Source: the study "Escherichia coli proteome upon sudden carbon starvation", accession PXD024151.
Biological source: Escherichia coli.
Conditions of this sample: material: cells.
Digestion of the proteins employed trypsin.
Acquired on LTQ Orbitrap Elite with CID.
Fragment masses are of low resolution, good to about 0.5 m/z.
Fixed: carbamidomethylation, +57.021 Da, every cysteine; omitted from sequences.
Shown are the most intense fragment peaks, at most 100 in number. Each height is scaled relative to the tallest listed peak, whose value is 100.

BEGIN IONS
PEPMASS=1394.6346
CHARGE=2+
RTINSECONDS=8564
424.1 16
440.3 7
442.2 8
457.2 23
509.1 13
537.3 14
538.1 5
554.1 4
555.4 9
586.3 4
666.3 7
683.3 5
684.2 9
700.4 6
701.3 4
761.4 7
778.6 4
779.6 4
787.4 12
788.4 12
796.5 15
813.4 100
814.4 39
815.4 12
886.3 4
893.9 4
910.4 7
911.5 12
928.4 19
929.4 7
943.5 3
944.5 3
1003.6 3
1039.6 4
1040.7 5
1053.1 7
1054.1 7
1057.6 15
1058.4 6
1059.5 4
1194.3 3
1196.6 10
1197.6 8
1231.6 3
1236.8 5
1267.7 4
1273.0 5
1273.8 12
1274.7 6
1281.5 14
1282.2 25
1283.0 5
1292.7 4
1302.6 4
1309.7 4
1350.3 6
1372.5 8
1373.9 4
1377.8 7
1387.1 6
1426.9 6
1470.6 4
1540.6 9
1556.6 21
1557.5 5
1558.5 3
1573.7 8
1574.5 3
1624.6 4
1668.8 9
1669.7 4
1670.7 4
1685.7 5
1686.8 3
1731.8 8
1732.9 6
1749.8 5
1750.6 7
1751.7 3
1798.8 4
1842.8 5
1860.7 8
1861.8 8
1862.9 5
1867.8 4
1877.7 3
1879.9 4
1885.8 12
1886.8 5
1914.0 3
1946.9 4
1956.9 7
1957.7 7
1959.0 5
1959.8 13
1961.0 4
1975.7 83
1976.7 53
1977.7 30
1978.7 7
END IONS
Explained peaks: 457.2 [y4], 586.3 [y5 +E], 700.4 [y6 +N], 813.4 [y7 +L], 928.4 [y8 +D], 1057.6 [y9 +E], 1573.7 [y13], 1053.1 [y18++], 1281.5 [y22++], 442.2 [b4], 555.4 [b5 +I], 684.2 [b6 +E], 886.3 [b8 +MA], 1302.6 [b12], 1731.8 [b15 +CIR], 1860.7 [b16 +E], 1975.7 [b17 +D], 440.3 [y4-NH3], 683.3 [y6-NH3], 796.5 [y7-NH3], 910.4 [y8-H2O], 911.5 [y8-NH3], 1039.6 [y9-H2O], 1196.6 [y10-NH3], 1309.7 [y11-NH3], 1556.6 [y13-NH3], 1685.7 [y14-NH3], 1798.8 [y15-NH3], 1885.8 [y16-NH3], 1956.9 [y17-NH3], 424.1 [b4-H2O], 537.3 [b5-H2O], 666.3 [b6-H2O], 1842.8 [b16-H2O], 787.4 [a7 or y13++], 814.4 [y7 isotope], 929.4 [y8 isotope], 1574.5 [y13 isotope], 1686.8 [y14-NH3 isotope], 1732.9 [b15 isotope], 1861.8 [b16 isotope], 1886.8 [y16-NH3 isotope], 1976.7 [b17 isotope]
Putative peptide: [Gln->pyro-Glu]-QDNTIEMASLESCIREDLNENAPR
Estimated probability: 0.99
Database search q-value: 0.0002 | Neutral mass: 2787.255 Da | Stretches of unproven order: Q1-D2, N3-T4, M7-A8, S9-E11, C13-R15, N21-R24